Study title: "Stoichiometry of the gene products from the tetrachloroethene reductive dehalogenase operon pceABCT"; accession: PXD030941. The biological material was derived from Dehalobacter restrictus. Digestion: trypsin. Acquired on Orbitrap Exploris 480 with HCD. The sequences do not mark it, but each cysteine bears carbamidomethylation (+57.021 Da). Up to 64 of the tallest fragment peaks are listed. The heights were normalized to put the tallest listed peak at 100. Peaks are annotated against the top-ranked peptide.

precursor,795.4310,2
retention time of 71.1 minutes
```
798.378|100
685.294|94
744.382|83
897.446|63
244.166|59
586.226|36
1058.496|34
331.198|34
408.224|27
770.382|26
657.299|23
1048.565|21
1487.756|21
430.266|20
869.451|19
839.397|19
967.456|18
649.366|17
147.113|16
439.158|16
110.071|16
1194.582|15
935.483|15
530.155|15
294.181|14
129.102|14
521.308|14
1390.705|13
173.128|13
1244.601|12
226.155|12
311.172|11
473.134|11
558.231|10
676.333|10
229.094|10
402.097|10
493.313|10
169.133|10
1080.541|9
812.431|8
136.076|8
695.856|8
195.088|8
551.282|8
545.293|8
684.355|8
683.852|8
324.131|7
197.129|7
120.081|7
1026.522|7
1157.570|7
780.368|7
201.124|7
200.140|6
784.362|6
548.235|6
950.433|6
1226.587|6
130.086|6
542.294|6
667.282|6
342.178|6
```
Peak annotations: 147.113 y1 | 551.282 y4 | 935.483 y8 | 1048.565 y9 | 201.124 b2 | 542.294 b5 | 129.102 y1-H2O | 130.086 y1-NH3 | 173.128 a2 | 120.081 imm. F
Call: TVNNIIGDVLFQEK
Est. probability: 90%
Elemental formula: C71H116N18O23; Calculated mass: 1588.8461 Da; Matched intensity: 10%; Bonds covered: 5 of 13; Taxon: Dehalobacter restrictus
Likely also present: HGEDFVLVPPVNIQYMDVSPK/3 at m/z 795.41, with 195.088 b2 | 244.166 y2 | 324.131 b3 | 331.198 y3 | 430.266 y4 | 439.158 b4 | 545.293 y5 | 586.226 b5 | 676.333 y6 | 685.294 b6 | 798.378 b7 | 839.397 y7 | 897.446 b8 | 967.456 y8 | 1080.541 y9 | 1194.582 y10 | 1390.705 y12 | 1487.756 y13